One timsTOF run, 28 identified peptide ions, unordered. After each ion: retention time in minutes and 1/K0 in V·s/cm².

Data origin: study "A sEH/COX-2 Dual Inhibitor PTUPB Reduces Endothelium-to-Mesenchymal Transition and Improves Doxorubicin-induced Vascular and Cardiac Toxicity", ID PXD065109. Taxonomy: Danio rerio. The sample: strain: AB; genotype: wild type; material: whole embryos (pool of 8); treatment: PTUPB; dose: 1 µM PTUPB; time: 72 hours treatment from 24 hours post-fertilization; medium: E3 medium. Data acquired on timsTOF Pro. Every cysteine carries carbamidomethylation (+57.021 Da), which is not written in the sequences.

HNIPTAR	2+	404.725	17.5	0.754
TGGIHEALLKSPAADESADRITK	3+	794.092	68.4	0.933
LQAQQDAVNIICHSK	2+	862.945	62.6	1.121
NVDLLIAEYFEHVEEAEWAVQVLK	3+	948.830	68.9	1.123
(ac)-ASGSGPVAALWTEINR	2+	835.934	65.3	1.140
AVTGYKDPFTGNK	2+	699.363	29.7	0.951
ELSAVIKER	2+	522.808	26.5	0.858
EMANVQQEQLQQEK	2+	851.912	37.6	1.017
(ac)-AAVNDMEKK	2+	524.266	23.3	0.845
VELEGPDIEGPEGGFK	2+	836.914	56.8	1.015
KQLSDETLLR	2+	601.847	28.8	0.897
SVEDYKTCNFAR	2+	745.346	26.1	0.972
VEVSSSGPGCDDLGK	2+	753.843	38.4	0.964
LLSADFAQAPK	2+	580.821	56.9	0.886
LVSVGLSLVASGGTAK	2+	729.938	66.6	1.071
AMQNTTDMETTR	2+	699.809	22.0	0.934
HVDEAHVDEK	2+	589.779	15.9	0.865
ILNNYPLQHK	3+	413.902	28.1	0.701
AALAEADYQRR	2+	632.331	22.6	0.927
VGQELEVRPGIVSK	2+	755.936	64.2	1.026
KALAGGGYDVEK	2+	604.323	22.7	0.913
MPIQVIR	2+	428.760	35.2	0.759
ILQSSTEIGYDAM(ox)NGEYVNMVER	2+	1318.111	56.3	1.280
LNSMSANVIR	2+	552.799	29.9	0.848
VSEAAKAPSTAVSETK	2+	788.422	21.8	1.013
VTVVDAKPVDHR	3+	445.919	22.6	0.732
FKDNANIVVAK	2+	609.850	26.7	0.907
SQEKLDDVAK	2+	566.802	20.5	0.877